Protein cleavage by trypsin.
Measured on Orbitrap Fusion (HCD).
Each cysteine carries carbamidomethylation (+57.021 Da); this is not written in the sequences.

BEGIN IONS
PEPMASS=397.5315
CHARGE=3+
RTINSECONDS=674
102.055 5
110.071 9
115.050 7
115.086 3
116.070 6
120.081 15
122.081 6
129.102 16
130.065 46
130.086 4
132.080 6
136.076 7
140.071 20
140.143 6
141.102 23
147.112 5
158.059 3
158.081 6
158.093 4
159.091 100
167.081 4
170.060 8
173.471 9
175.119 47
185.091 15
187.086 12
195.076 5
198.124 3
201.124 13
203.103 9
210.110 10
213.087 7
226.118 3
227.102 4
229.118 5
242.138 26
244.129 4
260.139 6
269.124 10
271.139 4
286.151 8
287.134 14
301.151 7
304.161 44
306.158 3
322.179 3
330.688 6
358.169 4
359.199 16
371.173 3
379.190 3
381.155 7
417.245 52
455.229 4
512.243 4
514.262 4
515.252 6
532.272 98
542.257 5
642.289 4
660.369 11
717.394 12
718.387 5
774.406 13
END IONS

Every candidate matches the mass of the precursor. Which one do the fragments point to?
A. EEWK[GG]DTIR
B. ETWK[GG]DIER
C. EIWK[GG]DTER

Option B: ETWK[GG]DIER. Series b and y, matched ions: 1 for A, 5 for B and 2 for C.

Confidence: high, 99%
Peak identities:
y1 +R	175.119
y2 +E	304.161
y3 +I	417.245
y4 +D	532.272
y5 +K[GG]	774.406
y1-NH3	158.093
y2-H2O	286.151
y2-NH3	287.134
y4-H2O	514.262
b2-H2O	213.087
b4-NH3	642.289
a1	102.055
a2	203.103
int(DI-CO)	201.124
int(DI)	229.118
int(K[GG]D)	358.169
imm(W)	159.091